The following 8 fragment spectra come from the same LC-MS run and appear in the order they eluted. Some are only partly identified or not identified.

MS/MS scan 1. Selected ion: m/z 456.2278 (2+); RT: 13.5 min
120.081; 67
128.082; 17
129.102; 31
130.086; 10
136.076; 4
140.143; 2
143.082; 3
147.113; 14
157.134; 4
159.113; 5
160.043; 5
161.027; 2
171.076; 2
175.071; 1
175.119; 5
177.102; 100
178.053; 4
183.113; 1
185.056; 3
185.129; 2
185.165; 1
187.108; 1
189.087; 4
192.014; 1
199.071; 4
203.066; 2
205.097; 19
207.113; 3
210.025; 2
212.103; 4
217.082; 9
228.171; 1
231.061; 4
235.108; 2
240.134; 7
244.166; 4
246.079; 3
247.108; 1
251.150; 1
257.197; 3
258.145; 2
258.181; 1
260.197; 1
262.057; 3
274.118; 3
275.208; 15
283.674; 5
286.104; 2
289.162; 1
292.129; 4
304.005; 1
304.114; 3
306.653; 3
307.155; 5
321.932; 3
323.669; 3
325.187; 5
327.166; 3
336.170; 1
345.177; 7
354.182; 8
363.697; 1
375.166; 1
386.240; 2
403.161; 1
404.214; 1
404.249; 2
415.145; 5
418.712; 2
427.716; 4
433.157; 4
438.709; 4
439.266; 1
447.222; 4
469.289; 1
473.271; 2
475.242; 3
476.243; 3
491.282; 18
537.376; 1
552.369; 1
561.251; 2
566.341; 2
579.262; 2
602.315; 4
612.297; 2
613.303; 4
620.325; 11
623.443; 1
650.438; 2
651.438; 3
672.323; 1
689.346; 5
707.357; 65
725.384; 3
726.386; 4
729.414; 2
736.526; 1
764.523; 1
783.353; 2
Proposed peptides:
#1 GFSESEKK	firm
Molecular formula: C39H62N10O15
Error: +1.6 ppm
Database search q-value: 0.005
Species: Homo sapiens
Neutral mass: 910.441 Da
Specificity: one end was not made by the enzyme
Order not shown by the fragments: none
Assigned peaks: 147.113 y_1; 275.208 y_2; 404.249 y_3; 491.282 y_4; 620.325 y_5; 707.357 y_6; 354.182 y_6++; 427.716 y_7++; 205.097 b_2; 292.129 b_3; 129.102 y_1-H2O; 130.086 y_1-NH3; 257.197 y_2-H2O; 258.181 y_2-NH3; 386.240 y_3-H2O; 473.271 y_4-H2O; 602.315 y_5-H2O; 689.346 y_6-H2O; 345.177 y_6-H2O++; 418.712 y_7-H2O++; 274.118 b_3-H2O; 403.161 b_4-H2O; 177.102 a_2; 447.222 precursor-H2O++; 189.087 internal SE-CO; 199.071 internal SE-H2O; 207.113 internal FS-CO; 217.082 internal SE; 235.108 internal FS; 240.134 internal EK-H2O; 258.145 internal EK; 286.104 internal SES-H2O; 304.114 internal SES; 433.157 internal SESE; 120.081 F immonium

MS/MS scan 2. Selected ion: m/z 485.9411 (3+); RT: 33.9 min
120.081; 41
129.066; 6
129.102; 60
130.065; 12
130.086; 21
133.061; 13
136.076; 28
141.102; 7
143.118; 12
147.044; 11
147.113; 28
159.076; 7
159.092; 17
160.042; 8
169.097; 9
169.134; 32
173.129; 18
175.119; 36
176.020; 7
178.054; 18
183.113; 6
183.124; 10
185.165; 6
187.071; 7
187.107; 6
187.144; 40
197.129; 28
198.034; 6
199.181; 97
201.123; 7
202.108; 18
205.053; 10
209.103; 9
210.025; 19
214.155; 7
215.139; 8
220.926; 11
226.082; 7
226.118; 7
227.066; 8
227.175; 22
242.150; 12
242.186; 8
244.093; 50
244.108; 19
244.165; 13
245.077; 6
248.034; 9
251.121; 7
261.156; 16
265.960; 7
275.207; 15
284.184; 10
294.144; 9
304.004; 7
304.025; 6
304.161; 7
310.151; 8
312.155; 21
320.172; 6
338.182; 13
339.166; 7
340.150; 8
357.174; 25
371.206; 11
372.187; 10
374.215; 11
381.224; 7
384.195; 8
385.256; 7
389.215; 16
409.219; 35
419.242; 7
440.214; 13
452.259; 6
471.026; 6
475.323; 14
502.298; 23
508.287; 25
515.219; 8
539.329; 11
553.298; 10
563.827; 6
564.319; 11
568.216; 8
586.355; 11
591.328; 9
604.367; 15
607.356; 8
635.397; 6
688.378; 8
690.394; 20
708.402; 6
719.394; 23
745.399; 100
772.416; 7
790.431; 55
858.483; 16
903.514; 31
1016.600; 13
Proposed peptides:
#1 TID(-h2o)QLLADESLKK	tentative
#2 T(-h2o)IDQLLADESLKK	tentative
Localization is not certain.
Species: Homo sapiens
Neutral mass: 1454.801 Da
Assigned peaks under the best match: 147.113 y_1; 275.207 y_2; 475.323 y_4; 604.367 y_5; 719.394 y_6; 790.431 y_7; 903.514 y_8; 452.259 y_8++; 1016.600 y_9; 215.139 b_2; 312.155 b_3; 440.214 b_4; 553.298 b_5; 129.102 y_1-H2O; 130.086 y_1-NH3; 586.355 y_5-H2O; 772.416 y_7-H2O; 563.827 y_10-H2O++; 564.319 y_10-NH3++; 197.129 b_2-H2O; 294.144 b_3-H2O; 187.144 a_2; 339.166 internal ID(-h2o)Q

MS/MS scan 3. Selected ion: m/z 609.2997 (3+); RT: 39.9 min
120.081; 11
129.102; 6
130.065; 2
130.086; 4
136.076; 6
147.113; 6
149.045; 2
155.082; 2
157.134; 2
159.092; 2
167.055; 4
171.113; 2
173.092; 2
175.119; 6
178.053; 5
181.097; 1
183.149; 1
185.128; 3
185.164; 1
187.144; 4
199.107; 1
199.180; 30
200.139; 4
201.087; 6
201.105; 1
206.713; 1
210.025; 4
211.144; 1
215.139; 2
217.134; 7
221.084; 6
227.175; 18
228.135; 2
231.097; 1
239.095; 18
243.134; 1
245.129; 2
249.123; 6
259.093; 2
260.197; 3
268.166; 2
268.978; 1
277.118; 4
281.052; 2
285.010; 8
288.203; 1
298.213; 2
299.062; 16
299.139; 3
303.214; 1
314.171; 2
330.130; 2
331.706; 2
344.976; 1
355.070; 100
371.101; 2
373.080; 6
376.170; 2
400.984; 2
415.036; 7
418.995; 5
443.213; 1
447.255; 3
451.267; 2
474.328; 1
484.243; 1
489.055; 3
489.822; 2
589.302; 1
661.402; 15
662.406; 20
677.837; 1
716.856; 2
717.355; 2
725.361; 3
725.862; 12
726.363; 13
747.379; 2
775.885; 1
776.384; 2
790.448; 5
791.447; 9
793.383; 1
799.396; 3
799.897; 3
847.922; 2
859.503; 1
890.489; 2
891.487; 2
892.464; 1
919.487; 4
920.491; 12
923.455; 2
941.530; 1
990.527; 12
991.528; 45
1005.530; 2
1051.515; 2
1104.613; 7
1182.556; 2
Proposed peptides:
#1 MPFPVN(-nh3)HGASSEDTLLK	speculative
Neutral mass: 1824.877 Da
Assigned peaks: 147.113 y_1; 260.197 y_2; 187.144 y_3++; 474.328 y_4; 892.464 y_8; 725.862 y_14++; 484.243 y_14+++; 799.396 y_15++; 847.922 y_16++; 376.170 b_3; 129.102 y_1-H2O; 130.086 y_1-NH3; 716.856 y_14-H2O++; 717.355 y_14-NH3++; 201.105 a_2; 120.081 F immonium; 726.363 y_14++ 13C; 799.897 y_15++ 13C

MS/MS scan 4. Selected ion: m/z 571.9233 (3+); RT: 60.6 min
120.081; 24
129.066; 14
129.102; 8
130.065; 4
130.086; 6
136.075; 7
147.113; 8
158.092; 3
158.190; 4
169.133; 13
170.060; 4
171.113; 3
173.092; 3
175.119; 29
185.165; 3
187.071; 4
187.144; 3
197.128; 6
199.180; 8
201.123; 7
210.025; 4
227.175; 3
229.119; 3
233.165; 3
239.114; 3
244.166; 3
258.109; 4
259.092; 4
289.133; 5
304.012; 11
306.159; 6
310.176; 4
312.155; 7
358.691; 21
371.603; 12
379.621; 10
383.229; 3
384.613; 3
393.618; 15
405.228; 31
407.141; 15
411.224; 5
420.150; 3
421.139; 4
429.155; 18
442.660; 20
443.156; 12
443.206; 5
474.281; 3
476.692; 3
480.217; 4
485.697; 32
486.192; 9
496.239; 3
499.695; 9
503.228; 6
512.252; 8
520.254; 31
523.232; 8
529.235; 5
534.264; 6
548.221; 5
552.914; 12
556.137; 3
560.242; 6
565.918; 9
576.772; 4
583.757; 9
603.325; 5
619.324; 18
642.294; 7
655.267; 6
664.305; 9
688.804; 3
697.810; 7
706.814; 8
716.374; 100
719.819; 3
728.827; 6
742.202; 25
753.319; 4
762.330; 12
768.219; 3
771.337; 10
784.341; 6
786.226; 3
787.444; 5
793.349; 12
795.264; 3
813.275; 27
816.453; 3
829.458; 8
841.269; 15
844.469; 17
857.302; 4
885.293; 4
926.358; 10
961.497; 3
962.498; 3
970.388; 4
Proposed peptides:
#1 GAEEMETVIPVDVMR, carrying a calcium ion in place of two protons (+37.947 Da) at an undetermined site	good
Species: Homo sapiens
Neutral mass: 1712.748 Da
Assigned peaks: 175.119 y_1; 306.159 y_2; 405.228 y_3; 520.254 y_4; 619.324 y_5; 716.374 y_6; 358.691 y_6++; 829.458 y_7; 728.827 y_12++; 793.349 y_13++; 529.235 y_13+++; 552.914 y_14+++; 129.066 b_2; 258.109 b_3; 556.137 b_5; 786.226 b_7; 885.293 b_8; 158.092 y_1-NH3; 289.133 y_2-NH3; 503.228 y_4-NH3; 719.819 y_12-H2O++; 784.341 y_13-H2O++; 768.219 b_7-H2O; 857.302 a_8; 565.918 precursor-H2O+++; 312.155 internal PVD; 411.224 internal PVDV

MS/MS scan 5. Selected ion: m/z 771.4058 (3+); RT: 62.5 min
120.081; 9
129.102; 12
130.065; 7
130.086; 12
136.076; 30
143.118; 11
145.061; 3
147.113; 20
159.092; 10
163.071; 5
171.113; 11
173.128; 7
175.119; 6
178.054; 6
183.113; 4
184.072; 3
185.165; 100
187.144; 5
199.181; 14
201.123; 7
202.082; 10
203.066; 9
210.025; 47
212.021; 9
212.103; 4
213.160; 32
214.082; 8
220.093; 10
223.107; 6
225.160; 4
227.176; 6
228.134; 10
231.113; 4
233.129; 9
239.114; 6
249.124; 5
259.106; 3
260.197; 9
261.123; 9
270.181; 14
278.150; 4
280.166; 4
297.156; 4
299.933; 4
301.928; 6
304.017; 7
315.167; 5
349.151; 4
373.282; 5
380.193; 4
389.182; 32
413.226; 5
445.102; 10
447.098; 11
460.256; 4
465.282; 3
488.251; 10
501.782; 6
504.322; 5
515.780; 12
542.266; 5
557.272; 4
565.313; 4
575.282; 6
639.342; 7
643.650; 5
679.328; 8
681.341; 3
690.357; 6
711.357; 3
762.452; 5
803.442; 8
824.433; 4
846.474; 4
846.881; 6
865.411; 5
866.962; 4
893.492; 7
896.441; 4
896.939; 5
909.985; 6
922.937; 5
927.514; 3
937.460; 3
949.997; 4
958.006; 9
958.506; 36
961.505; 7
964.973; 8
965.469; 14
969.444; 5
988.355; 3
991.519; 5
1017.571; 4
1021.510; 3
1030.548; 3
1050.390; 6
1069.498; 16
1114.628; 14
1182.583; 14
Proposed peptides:
#1 GIVLHELMHVLGFWHEHTR at M+1	firm
Molecular formula: C107H159N31O25S
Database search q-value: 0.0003
Species: Homo sapiens
Neutral mass: 2311.196 Da (M+1 peak)
Order not shown by the fragments: G1-I2, E6-L7, G12-F13, H17-T18
Assigned peaks: 175.119 y_1; 413.226 y_3; 542.266 y_4; 679.328 y_5; 865.411 y_6; 1069.498 y_8; 1182.583 y_9; 896.441 y_14++; 964.973 y_15++; 1021.510 y_16++; 681.341 y_16+++; 171.113 b_2; 270.181 b_3; 762.452 b_7; 893.492 b_8; 1030.548 b_9; 515.780 b_9++; 565.313 b_10++; 949.997 b_16++; 143.118 a_2; 120.081 F immonium; 159.092 W immonium; 896.939 y_14++ 13C; 965.469 y_15++ 13C

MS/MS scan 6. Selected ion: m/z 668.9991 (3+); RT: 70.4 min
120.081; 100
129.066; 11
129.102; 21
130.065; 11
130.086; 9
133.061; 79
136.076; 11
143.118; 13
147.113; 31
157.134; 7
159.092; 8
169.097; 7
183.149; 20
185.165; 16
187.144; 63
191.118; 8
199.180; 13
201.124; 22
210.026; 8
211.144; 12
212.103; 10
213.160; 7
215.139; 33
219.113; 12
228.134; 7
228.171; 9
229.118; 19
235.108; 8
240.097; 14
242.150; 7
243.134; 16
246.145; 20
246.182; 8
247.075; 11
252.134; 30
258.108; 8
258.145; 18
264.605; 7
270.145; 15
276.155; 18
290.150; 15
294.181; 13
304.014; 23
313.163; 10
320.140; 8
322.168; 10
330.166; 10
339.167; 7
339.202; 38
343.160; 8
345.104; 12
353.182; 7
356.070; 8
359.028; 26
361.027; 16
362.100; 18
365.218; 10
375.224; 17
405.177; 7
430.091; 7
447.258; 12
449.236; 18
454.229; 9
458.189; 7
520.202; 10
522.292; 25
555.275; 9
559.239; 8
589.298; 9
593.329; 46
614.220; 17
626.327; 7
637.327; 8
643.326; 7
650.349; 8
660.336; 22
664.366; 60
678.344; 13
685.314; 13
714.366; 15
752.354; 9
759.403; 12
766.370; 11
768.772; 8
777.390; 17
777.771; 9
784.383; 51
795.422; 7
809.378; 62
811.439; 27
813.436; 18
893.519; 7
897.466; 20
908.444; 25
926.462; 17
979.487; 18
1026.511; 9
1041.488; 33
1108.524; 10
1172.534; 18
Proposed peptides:
#1 TPGSDVAGVIEAVGDNASAFK	firm
Molecular formula: C86H137N23O32
Error: -2.3 ppm
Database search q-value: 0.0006
Species: Homo sapiens
Neutral mass: 2003.975 Da
Specificity: one end was not made by the enzyme
Order not shown by the fragments: T1-S4, V6-G8, N16-S18
Assigned peaks: 147.113 y_1; 294.181 y_2; 365.218 y_3; 637.327 y_6; 752.354 y_7; 809.378 y_8; 908.444 y_9; 979.487 y_10; 1108.524 y_11; 343.160 b_4; 458.189 b_5; 685.314 b_8; 784.383 b_9; 897.466 b_10; 1026.511 b_11; 129.102 y_1-H2O; 130.086 y_1-NH3; 766.370 b_9-H2O; 228.134 a_3; 120.081 F immonium

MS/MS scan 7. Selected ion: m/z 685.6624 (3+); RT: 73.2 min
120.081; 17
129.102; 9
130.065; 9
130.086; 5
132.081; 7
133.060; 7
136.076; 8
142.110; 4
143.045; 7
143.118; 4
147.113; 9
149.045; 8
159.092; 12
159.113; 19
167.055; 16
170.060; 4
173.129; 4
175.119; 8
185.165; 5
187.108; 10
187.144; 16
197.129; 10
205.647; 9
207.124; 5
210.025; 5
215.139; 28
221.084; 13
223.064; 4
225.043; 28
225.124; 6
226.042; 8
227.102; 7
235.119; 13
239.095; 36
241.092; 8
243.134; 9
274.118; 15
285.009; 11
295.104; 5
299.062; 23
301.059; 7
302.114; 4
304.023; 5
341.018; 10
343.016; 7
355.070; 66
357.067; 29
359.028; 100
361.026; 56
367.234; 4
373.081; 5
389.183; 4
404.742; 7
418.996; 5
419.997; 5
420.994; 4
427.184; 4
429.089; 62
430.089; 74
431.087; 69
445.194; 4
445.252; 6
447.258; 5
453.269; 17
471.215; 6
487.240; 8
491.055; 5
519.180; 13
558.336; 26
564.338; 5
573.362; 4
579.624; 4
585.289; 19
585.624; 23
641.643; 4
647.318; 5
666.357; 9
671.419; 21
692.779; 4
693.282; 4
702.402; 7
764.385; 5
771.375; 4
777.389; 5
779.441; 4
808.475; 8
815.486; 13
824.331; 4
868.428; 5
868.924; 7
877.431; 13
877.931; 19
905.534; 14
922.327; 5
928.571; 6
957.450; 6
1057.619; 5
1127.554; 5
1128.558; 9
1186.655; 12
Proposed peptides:
#1 DWPELQDDIPHILAQAR plus a potassium ion in place of a proton (+37.956 Da), site not determined	tentative
Neutral mass: 2053.965 Da
Assigned peaks: 175.119 y_1; 445.252 y_4; 558.336 y_5; 671.419 y_6; 808.475 y_7; 404.742 y_7++; 905.534 y_8; 453.269 y_8++; 764.385 y_13++; 877.431 y_15++; 585.289 y_15+++; 647.318 y_16+++; 302.114 b_2; 922.327 b_7; 692.779 b_11++; 868.428 y_15-H2O++; 868.924 y_15-NH3++; 274.118 a_2; 159.092 W immonium; 585.624 y_15+++ 13C; 693.282 b_11++ 13C; 877.931 y_15++ 13C

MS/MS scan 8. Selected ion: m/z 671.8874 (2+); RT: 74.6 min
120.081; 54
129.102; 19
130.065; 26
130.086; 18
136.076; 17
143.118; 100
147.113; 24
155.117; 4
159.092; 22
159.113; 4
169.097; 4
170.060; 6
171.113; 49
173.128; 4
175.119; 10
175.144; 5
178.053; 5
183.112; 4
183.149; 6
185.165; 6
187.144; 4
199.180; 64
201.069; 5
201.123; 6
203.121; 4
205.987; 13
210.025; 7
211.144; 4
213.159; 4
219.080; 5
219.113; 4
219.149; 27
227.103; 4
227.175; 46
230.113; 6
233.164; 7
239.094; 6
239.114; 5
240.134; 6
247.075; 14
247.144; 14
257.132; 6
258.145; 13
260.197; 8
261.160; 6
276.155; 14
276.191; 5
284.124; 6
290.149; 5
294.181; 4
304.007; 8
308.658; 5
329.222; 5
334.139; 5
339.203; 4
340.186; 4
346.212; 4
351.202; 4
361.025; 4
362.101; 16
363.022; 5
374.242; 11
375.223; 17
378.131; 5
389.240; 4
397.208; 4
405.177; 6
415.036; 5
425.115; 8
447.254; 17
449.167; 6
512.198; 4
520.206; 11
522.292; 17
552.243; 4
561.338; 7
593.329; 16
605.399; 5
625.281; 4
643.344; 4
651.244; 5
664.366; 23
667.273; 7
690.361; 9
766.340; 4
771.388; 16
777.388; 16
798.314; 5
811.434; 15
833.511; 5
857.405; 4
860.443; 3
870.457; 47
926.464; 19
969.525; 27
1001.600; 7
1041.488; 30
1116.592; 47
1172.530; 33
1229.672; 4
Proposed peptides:
#1 ILFVVD(-h2o)GLDELK	tentative
#2 ILFVVDGLD(-h2o)ELK	tentative
Localization is not certain.
Species: Homo sapiens
Neutral mass: 1341.760 Da
Assigned peaks under the best match: 147.113 y_1; 260.197 y_2; 389.240 y_3; 771.388 y_7; 870.457 y_8; 969.525 y_9; 1116.592 y_10; 1229.672 y_11; 227.175 b_2; 374.242 b_3; 129.102 y_1-H2O; 130.086 y_1-NH3; 199.180 a_2; 346.212 internal FVV; 120.081 F immonium

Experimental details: The sample was taken from Homo sapiens. Conditions of this sample: material: oocyte (single cell); time: germinal vesicle stage; treatment: none (immature). Proteins were digested with trypsin. The instrument was Q Exactive HF, and the fragmentation method was HCD.